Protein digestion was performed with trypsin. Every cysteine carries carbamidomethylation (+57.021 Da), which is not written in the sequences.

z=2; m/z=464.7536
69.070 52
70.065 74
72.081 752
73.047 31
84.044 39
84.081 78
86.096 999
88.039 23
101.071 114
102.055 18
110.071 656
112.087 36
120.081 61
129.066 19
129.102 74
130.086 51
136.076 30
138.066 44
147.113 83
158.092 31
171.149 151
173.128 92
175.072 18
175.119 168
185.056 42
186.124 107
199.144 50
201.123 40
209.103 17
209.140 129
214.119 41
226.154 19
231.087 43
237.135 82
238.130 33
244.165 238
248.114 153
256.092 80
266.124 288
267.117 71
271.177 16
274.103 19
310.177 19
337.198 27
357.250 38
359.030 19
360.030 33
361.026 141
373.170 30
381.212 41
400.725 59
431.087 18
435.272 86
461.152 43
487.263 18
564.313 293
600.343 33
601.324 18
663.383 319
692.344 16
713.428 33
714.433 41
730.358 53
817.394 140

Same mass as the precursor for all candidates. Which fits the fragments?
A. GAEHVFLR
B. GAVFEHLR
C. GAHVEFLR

GAHVEFLR, candidate C. Matching b and y ions: 4 for A, 3 for B and 7 for C.

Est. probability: 99%
Ion assignments: Imm-L/I (86.096), Imm-V (72.081), Imm-H (110.071), y5 (663.383), y4 (564.313), b3 (266.124), y1 (175.119), b3-H2O (248.114), internal HV-CO (209.140), a2 (101.071), y3 (435.272), internal HV (237.135), Imm-F (120.081), y6++ (400.725), Imm-E-H2O (84.044), Imm-R-NH3 (112.087), a3 (238.130), y1-NH3 (158.092), b2 (129.066), Imm-E (102.055), internal AH (209.103), y2-NH3 (271.177)